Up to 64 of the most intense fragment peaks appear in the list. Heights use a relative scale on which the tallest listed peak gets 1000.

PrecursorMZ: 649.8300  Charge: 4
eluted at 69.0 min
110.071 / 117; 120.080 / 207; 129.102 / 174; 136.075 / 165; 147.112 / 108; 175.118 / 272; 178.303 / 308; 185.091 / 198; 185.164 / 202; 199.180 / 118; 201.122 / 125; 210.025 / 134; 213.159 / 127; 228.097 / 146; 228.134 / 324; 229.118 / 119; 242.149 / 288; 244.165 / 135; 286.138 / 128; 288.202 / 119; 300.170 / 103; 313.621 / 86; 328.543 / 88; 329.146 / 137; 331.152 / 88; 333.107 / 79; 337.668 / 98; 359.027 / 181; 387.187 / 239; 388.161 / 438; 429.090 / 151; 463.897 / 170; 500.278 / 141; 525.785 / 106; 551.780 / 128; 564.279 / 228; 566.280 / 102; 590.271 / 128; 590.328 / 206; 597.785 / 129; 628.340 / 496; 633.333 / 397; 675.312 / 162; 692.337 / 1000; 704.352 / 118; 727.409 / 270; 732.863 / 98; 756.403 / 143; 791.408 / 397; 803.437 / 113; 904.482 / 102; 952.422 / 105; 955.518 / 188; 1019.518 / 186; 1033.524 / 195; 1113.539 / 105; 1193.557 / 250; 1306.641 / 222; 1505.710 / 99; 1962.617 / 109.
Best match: LQVEHPVTEC[Carbamidomethyl]ITGLDLVQEM[Oxidation]IR (0.90)
Monoisotopic mass: 2595.3037 Da
Explained intensity: 48%
Protein's organism: Homo sapiens
Observed mass: 2595.291 Da
Explained peaks: 175.12 (y1+ +R); 288.20 (y2+ +I); 564.28 (y4+ +EM[Oxidation]); 692.34 (y5+ +Q); 791.41 (y6+ +V); 1019.52 (y8+ +DL); 242.15 (b2+ +LQ); 803.44 (b7+); 904.48 (b8+ +T); 1033.52 (b9+ +E); 1193.56 (b10+ +C[Carbamidomethyl]); 1306.64 (b11+ +I); 704.35 (b12++ +T); 732.86 (b13++ +G); 500.28 (y4-CH4SO+); 628.34 (y5-CH4SO+); 675.31 (y5-NH3+); 337.67 (y5-H2O++); 727.41 (y6-CH4SO+); 955.52 (y8-CH4SO+); 286.14 (internal GLD); 387.19 (internal TGLD); 110.07 (imm(H))

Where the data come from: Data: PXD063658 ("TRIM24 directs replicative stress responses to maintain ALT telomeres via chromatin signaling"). The sample is from Homo sapiens. Conditions of this sample: material: cells; extract: streptavidin pull-down of biotinylated proteins. For digestion, trypsin was used. Mass spectrometer Orbitrap Fusion Lumos, fragmentation HCD.